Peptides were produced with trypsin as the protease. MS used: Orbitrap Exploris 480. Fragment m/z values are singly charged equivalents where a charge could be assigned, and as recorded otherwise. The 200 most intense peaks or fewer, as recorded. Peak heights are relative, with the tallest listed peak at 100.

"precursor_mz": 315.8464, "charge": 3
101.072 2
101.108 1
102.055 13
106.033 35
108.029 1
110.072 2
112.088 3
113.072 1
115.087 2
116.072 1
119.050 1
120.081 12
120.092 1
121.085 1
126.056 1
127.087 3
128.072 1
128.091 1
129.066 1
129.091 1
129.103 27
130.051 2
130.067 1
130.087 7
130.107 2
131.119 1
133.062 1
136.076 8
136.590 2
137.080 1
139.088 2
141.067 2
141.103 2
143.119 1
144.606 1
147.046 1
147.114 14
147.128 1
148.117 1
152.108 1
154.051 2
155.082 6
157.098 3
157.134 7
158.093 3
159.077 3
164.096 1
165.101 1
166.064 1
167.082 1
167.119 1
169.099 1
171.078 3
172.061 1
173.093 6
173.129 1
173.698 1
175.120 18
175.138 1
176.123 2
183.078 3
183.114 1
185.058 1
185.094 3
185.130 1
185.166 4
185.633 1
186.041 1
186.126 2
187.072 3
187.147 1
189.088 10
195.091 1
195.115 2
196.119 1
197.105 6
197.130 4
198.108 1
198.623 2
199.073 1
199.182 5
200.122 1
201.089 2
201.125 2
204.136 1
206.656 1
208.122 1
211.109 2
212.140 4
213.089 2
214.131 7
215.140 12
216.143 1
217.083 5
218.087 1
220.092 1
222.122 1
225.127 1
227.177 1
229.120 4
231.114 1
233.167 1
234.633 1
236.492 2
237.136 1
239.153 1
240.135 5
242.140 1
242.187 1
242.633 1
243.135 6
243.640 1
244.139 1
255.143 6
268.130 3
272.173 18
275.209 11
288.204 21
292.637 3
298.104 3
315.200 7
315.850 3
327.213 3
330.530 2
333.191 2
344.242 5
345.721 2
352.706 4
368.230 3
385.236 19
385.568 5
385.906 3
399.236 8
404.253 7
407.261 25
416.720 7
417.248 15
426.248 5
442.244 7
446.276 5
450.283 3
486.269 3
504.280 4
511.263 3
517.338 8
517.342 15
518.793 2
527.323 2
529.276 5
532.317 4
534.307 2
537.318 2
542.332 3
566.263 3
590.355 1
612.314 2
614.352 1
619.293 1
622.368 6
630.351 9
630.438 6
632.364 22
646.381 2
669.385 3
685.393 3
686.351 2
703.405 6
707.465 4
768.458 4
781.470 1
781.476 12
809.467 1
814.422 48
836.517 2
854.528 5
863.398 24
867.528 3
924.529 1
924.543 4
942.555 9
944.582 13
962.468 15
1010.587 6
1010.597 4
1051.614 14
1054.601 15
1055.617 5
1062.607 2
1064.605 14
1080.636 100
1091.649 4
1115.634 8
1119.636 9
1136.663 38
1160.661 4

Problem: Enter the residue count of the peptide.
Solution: The peptide is 8 residues long.

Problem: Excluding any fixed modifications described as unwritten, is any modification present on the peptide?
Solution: No.

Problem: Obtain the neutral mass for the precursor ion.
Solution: 944.517 Da [(m/z − 1.00728) × 3].

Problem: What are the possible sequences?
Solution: LEADLEKK
ID confidence: 99%
Competing matches: -

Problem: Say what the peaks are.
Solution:
ion	m/z
K immonium	101.108
E immonium	102.055
y1-H2O+	129.103
y1-NH3+	130.087
y1+	147.114
y1+ 13C	148.117
a2+	215.140
a2+ 13C	216.143
b2-H2O+	225.127
b2+	243.135
b2+ 13C	244.139
y2+	275.209
parent+++	315.850
y3+	404.253
y4+	517.338
y5-H2O+	614.352
y5+	632.364
y6-H2O+	685.393
y6+	703.405

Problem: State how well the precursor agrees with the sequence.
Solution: The calculated m/z equals 315.8466; accordingly, the error equals -0.5 ppm.

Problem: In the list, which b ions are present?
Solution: b2.

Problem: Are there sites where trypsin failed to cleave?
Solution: 1 missed, following K7.

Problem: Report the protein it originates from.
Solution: Glutamine--tRNA ligase (QARS1, P47897), residues 181 to 188.